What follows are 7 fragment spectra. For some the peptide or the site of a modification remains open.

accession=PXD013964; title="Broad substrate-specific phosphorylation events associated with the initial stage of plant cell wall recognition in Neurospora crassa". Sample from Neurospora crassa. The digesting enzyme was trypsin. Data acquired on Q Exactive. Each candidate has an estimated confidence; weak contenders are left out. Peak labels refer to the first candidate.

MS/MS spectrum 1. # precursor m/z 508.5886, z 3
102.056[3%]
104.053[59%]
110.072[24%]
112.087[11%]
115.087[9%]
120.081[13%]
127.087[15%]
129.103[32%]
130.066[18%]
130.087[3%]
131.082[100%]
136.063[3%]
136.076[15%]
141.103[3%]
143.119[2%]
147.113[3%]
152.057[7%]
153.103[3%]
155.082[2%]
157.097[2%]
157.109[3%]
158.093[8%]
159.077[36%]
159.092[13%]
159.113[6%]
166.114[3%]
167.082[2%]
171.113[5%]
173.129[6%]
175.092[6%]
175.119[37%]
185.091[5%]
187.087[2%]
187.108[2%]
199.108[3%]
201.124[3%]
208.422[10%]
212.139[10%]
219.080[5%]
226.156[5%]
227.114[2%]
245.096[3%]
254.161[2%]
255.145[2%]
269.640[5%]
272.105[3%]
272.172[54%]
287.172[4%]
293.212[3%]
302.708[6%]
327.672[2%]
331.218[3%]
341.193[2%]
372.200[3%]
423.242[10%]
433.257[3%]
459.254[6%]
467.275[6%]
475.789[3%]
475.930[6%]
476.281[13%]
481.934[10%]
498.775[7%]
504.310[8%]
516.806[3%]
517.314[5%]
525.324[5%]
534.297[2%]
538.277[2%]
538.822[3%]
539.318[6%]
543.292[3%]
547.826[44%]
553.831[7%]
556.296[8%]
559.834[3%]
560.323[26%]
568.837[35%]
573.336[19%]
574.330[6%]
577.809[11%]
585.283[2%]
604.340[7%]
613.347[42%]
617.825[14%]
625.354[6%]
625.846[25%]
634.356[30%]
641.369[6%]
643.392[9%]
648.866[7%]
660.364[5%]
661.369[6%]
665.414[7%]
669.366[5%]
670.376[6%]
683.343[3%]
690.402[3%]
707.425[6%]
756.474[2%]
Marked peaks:
y1	175.12
y2	272.17
y10++	617.83
y11++	683.34
b2	159.08
b10++	543.29
y1-H2O	157.11
y1-NH3	158.09
y2-H2O	254.16
y2-NH3	255.15
y3-H3PO4	341.19
y6-H3PO4	707.43
y8-H3PO4++	475.79
y9-H3PO4++	525.32
y10-H3PO4++	568.84
y11-H3PO4++	634.36
b3-H2O	272.11
b10-H2O++	534.30
b11-H3PO4++	577.81
a2	131.08
precursor-H3PO4+++	475.93
SV-CO internal	159.11
SV internal	187.11
MS internal	219.08
immonium M	104.05
immonium R-NH3	112.09
Likeliest peptide: SAMSVSRPLRS[Phospho]PR [98%]

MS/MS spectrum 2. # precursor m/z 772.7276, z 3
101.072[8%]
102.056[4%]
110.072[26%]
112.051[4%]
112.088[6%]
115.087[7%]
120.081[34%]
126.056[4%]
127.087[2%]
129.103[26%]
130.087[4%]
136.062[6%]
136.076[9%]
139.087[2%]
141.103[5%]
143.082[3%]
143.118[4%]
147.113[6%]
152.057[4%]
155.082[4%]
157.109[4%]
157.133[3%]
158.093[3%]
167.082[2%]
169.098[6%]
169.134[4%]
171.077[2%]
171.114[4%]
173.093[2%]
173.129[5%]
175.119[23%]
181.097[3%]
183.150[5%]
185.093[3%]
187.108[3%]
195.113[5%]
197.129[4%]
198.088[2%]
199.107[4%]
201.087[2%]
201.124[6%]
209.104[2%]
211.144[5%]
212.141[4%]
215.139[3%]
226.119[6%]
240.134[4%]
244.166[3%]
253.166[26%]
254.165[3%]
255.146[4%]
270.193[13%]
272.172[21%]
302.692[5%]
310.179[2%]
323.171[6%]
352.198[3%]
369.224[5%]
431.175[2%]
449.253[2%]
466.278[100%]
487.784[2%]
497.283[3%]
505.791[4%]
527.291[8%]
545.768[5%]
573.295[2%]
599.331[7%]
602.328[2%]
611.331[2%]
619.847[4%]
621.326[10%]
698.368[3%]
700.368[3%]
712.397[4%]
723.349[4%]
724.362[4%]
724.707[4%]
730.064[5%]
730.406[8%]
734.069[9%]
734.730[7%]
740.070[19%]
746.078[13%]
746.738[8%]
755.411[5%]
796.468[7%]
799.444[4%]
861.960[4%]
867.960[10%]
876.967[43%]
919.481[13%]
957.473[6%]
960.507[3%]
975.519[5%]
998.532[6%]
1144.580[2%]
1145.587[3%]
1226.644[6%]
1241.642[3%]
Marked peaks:
y1	175.12
y2	272.17
y3	369.22
y4	466.28
b2	270.19
b7	796.47
b9	998.53
b11	1226.64
y1-H2O	157.11
y1-NH3	158.09
y2-NH3	255.15
y3-NH3	352.20
y4-NH3	449.25
b2-NH3	253.17
b2-NH3++	127.09
b16-H3PO4++	876.97
precursor-H3PO4+++	740.07
DSDL internal	431.18
immonium R-NH3	112.09
Likeliest peptide: IRPSKVDSDLDSIRST[Phospho]PPPR [70%]; IRPSKVDS[Phospho]DLDSIRSTPPPR [10%]; something else [20%]

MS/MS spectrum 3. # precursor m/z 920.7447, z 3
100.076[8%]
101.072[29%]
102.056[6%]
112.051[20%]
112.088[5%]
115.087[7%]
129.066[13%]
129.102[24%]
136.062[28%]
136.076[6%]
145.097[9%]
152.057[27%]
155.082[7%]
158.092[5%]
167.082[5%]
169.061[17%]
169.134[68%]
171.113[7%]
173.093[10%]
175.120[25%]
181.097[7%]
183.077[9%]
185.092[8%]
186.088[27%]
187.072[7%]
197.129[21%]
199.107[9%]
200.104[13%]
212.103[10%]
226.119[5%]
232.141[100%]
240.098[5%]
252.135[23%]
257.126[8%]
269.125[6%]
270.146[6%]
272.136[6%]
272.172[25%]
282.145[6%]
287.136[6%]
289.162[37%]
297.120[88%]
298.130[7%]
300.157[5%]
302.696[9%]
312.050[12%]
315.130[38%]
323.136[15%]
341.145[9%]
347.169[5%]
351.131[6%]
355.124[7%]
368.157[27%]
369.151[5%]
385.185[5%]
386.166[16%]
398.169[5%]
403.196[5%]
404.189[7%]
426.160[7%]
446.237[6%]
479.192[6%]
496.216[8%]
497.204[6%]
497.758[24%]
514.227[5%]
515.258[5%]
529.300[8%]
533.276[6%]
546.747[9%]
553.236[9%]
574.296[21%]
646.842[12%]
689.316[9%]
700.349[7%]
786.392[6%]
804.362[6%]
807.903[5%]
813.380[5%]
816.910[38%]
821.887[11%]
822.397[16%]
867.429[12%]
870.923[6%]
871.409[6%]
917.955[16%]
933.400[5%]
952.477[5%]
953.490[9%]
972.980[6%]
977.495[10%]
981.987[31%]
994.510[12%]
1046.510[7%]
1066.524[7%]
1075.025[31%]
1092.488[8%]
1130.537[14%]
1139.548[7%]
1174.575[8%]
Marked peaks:
y1	175.12
y2	232.14
y3	347.17
y4	446.24
y9	1092.49
y9++	546.75
b2	187.07
b3	315.13
b4	386.17
b5	514.23
y1-NH3	158.09
y5-H3PO4	515.26
y9-H3PO4	994.51
y9-H3PO4++	497.76
y10-H3PO4++	533.28
y13-H3PO4++	646.84
y16-H3PO4++	816.91
y17-H3PO4++	867.43
y18-H3PO4++	917.96
y20-H3PO4++	981.99
y21-H3PO4++	1046.51
y22-H3PO4++	1075.03
y24-H3PO4++	1174.58
b2-H2O	169.06
b3-H2O	297.12
b4-H2O	368.16
b5-H2O	496.22
b5-NH3	497.20
b6-H2O	553.24
a1	102.06
a3	287.14
GA internal	129.07
AT-CO internal	145.10
AT-H2O internal	155.08
GL internal	171.11
AT internal	173.09
TP-H2O internal	181.10
GQ internal	186.09
TP internal	199.11
QA internal	200.10
PN internal	212.10
GQA internal	257.13
TTP-H2O internal	282.15
TTP internal	300.16
PNE-H2O internal	323.14
PNE internal	341.15
GQAQ internal	385.19
PNEG internal	398.17
immonium Q	101.07
immonium R-NH3	112.09
Likeliest peptide: EGQAQGEGATTPNEGGLAPPRES[Phospho]VDGR [99%]

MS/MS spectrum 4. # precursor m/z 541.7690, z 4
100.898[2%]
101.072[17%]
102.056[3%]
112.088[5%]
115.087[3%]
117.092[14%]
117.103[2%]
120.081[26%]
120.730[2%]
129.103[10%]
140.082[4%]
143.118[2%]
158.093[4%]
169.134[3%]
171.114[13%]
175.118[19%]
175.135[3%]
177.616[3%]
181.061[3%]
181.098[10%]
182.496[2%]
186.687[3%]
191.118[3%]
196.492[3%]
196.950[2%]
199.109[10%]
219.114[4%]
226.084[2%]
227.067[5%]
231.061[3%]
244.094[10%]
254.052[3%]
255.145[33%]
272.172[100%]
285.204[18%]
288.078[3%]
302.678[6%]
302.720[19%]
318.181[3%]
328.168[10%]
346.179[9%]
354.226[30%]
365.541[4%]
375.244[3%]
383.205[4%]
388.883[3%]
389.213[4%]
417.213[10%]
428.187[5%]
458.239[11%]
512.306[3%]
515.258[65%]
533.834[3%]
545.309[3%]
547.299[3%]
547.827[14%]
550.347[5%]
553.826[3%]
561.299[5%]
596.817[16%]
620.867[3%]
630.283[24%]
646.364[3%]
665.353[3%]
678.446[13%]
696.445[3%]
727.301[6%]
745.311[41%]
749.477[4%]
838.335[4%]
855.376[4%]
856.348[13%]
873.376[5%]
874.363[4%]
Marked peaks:
y1	175.12
y2	272.17
y4	458.24
y5	515.26
y6	630.28
y7	745.31
y8	873.38
b2	285.20
b9++	561.30
b10++	596.82
y1-NH3	158.09
y2-NH3	255.15
y3-H2O	383.21
y7-H2O	727.30
y8-NH3	856.35
y8-H2O++	428.19
b3-H3PO4	354.23
b3-H3PO4++	177.62
b5-H3PO4	550.35
b6-H3PO4	678.45
b9-H3PO4++	512.31
b10-H3PO4++	547.83
AV-CO internal	143.12
AV internal	171.11
PT-H2O internal	181.10
FA-CO internal	191.12
PT internal	199.11
FA internal	219.11
DD internal	231.06
QD internal	244.09
FAV internal	318.18
PTF-H2O internal	328.17
PTF internal	346.18
PTFA internal	417.21
immonium Q	101.07
immonium E	102.06
immonium R-NH3	112.09
immonium F	120.08
Likeliest peptide: RKS[Phospho]PVKPTFAVQDDGGEPR [99%]

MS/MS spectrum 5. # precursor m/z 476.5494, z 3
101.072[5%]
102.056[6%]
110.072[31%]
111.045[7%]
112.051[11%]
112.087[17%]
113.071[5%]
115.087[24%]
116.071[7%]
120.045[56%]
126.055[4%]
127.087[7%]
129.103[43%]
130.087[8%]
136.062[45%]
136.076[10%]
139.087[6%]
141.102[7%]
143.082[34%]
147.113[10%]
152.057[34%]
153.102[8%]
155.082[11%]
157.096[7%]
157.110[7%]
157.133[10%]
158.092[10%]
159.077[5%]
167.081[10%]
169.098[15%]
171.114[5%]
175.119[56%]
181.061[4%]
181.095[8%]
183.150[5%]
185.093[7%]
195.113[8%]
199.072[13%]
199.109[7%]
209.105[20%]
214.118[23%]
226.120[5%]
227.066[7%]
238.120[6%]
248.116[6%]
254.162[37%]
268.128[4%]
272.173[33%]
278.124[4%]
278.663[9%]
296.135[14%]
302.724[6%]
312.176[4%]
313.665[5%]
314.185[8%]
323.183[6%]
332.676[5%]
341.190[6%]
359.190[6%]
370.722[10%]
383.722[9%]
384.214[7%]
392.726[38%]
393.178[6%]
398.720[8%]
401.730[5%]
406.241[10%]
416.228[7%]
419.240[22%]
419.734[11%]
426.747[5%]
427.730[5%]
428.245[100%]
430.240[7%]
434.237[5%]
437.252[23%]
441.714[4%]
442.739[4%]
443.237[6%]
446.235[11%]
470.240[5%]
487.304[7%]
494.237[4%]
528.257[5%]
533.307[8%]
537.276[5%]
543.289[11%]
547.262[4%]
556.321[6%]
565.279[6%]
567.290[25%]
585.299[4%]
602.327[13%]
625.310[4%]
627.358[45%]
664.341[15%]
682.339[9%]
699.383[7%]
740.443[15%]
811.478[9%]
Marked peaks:
y1	175.12
y2	272.17
b2	209.11
b3	296.14
b5	494.24
b6	565.28
y1-H2O	157.11
y1-NH3	158.09
y2-H2O	254.16
y3-H3PO4	341.19
y4-H3PO4	470.24
y5-H3PO4	567.29
y6-H3PO4	664.34
y6-H3PO4++	332.68
b3-H2O	278.12
b6-H2O	547.26
a6	537.28
immonium E	102.06
immonium H	110.07
immonium R-NH3	112.09
Likeliest peptide: HASPTATPPES[Phospho]PR [85%]; HASPTAT[Phospho]PPESPR [10%]

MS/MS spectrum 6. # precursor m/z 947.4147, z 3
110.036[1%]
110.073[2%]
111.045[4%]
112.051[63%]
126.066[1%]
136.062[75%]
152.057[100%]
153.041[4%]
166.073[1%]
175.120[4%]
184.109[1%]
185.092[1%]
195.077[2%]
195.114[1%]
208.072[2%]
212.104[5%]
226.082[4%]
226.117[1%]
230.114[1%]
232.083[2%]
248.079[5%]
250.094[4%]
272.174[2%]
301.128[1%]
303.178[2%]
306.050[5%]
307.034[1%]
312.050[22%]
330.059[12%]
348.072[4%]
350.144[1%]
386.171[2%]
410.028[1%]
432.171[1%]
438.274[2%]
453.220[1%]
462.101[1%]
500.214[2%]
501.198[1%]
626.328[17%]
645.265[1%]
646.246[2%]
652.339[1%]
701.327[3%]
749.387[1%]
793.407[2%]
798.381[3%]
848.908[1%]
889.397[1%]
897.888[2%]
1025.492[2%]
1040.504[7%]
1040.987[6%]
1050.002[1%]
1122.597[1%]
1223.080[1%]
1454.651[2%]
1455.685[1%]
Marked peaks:
y1	175.12
y2	303.18
y5	626.33
b2	212.10
b4	386.17
b5	500.21
y7-NH3++	432.17
y14-H3PO4	1455.69
y20-H3PO4++	1040.50
b2-NH3	195.08
b6-H2O	645.27
b6-NH3	646.25
b14-H2O	1454.65
a2	184.11
Likeliest peptide: NPSSNYPSSPQQQGGTSSRSS[Phospho]PPEQR [45%]; NPSSNYPSSPQQQGGTSSRS[Phospho]SPPEQR [10%]; NPSSNYPSS[Phospho]PQQQGGTSSRSSPPEQR [10%]; NPSSNYPSSPQQQGGTSS[Phospho]RSSPPEQR [10%]; something else [25%]

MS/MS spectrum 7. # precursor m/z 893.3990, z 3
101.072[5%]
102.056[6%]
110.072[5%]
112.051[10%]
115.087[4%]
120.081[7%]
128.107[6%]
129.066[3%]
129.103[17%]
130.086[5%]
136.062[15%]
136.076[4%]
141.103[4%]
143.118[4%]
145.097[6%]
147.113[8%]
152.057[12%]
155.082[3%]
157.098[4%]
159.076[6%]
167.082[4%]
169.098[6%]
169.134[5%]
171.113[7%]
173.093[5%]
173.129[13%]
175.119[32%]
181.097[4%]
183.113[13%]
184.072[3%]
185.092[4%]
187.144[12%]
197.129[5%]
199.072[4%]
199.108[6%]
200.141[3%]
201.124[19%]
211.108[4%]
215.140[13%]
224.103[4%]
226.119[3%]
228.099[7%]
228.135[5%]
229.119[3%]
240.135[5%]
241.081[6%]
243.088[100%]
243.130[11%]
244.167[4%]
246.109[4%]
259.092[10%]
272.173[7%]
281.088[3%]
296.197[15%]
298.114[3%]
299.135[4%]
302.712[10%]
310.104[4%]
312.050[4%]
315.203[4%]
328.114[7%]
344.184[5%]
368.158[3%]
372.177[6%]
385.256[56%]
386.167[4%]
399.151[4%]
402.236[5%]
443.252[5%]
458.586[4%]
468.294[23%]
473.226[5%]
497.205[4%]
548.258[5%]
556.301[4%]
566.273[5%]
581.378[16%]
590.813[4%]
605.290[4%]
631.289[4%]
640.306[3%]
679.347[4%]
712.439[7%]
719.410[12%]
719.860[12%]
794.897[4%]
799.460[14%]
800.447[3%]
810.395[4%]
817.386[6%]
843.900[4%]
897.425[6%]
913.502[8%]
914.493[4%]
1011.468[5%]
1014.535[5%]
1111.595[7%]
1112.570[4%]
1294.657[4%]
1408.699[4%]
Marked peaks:
y1	175.12
y3	385.26
y4	566.27
y5	679.35
y6	810.40
y7	897.43
y8	1011.47
y10++	605.29
b2	201.12
b4	443.25
b8	817.39
y4-H3PO4	468.29
y4-H2O	548.26
y5-H3PO4	581.38
y7-H3PO4	799.46
y8-H3PO4	913.50
y9-H3PO4	1014.54
y10-H3PO4	1111.60
y10-H3PO4++	556.30
b2-H2O	183.11
b3-H2O	296.20
a2	173.13
SAS-H2O internal	228.10
SAS internal	246.11
TIE internal	344.18
IEE internal	372.18
TIEE internal	473.23
immonium E	102.06
Likeliest peptide: VTIEESASSAVNGGS[Phospho]PTNSMLT[Phospho]PIR [75%]; VTIEESASS[Phospho]AVNGGSPTNSMLT[Phospho]PIR [10%]; VTIEES[Phospho]ASSAVNGGSPTNSMLT[Phospho]PIR [10%]; VTIEESAS[Phospho]SAVNGGSPTNSMLT[Phospho]PIR [5%]